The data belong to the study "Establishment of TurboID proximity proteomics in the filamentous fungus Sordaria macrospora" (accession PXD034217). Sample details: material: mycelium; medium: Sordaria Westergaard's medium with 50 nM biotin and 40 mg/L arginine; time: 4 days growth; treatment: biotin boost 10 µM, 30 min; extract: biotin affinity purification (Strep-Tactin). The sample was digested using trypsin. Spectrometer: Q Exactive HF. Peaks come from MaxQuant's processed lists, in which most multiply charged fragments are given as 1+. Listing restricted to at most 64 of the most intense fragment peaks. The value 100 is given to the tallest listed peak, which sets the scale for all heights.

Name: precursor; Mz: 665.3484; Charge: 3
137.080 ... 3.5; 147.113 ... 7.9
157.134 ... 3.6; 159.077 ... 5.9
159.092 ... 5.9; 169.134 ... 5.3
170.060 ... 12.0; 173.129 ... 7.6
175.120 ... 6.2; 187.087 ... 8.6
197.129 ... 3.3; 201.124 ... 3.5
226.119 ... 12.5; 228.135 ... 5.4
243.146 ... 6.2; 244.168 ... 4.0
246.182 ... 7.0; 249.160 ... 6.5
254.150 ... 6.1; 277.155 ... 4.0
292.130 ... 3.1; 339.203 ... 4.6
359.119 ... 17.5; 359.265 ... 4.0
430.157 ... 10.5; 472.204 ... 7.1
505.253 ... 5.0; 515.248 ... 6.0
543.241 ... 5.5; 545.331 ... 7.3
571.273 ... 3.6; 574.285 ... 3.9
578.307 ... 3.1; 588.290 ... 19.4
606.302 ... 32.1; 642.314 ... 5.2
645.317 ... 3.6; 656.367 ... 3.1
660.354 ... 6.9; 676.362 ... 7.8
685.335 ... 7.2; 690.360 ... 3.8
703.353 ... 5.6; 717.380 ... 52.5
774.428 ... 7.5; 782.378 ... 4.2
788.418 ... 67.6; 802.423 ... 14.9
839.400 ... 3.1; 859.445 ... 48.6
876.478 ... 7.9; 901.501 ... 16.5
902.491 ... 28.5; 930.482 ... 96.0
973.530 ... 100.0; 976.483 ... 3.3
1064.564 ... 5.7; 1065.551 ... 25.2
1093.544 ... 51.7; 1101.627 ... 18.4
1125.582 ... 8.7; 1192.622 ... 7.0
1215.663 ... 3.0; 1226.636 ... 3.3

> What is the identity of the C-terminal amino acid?
That is lysine (K).

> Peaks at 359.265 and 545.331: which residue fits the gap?
Subtraction gives 186.066, which matches the residue mass of glutamate (E) with carbamidomethylation (186.064).

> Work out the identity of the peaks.
147.113,y1 +K
246.182,y2 +V
359.265,y3 +I
545.331,y4 +E[+57.0215]
660.354,y5 +D
717.380,y6 +G
788.418,y7 +A
901.501,y8 +L
1064.564,y9 +Y
1192.622,y11 +GA
505.253,b4
606.302,b5 +T
703.353,b6 +P
802.423,b7 +V
859.445,b8 +G
930.482,b9 +A
1093.544,b10 +Y
588.290,b5-H2O
578.307,a5
774.428,a7
902.491,a9
1065.551,a10
169.134,internal PV-CO
197.129,internal PV
228.135,internal VGA
249.160,internal YL-CO
254.150,internal PVG
277.155,internal YL
292.130,internal QY
359.119,internal GDE[+57.0215]
430.157,internal AGDE[+57.0215]
472.204,internal GDE[+57.0215]I

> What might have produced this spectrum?
RGQYTPVGAYLAGDE[+57.0215]IVK
Confidence in the match: highly likely
Alternatives: RGQYTPVGAYLAGD[+57.0215]EIVK - less likely

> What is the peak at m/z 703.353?
The peak at m/z 703.353 comes from b6, that is, the first 6 residues (RGQYTP), charge 1+.

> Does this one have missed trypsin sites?
Missed after R1; count 1.